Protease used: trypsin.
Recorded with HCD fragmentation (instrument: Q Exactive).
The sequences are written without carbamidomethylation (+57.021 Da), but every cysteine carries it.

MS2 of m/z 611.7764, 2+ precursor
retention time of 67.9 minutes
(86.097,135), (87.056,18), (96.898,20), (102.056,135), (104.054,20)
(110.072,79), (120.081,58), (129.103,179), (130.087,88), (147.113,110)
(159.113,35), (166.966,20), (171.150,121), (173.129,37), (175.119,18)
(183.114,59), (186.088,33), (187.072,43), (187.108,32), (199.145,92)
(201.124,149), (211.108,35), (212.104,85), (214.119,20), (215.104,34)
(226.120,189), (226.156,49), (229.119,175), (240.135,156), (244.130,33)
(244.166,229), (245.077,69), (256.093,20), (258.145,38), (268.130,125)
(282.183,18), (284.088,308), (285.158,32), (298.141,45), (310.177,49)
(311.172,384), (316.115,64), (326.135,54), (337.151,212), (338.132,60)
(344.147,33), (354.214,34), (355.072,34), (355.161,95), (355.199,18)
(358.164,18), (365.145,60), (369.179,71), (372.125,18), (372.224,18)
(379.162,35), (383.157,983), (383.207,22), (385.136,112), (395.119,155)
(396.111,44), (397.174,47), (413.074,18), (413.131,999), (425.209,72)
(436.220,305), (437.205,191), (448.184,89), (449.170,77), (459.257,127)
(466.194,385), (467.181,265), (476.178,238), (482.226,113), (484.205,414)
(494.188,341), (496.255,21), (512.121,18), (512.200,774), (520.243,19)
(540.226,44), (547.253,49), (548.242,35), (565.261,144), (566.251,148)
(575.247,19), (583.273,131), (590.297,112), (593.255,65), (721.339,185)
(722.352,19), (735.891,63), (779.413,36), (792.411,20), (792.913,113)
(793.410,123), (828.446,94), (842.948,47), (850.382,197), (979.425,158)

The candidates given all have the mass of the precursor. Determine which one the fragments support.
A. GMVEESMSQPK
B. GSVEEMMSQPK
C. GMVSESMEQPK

B: GSVEEMMSQPK. b and y ion matches: 6 for A, 9 for B and 4 for C.

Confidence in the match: firm, 99%
Fragment assignments:
| m/z | ion |
|---|---|
| 102.06 | immonium E |
| 104.05 | immonium M |
| 129.10 | y1-H2O+ |
| 130.09 | y1-NH3+ |
| 147.11 | y1+ |
| 226.12 | b3-H2O+ |
| 226.16 | y2-H2O+ |
| 244.13 | b3+ |
| 244.17 | y2+ |
| 354.21 | y3-H2O+ |
| 355.16 | b4-H2O+ |
| 355.20 | y3-NH3+ |
| 372.22 | y3+ |
| 459.26 | y4+ |
| 484.21 | b5-H2O+ |
| 590.30 | y5+ |
| 721.34 | y6+ |
| 850.38 | y7+ |
| 979.43 | y8+ |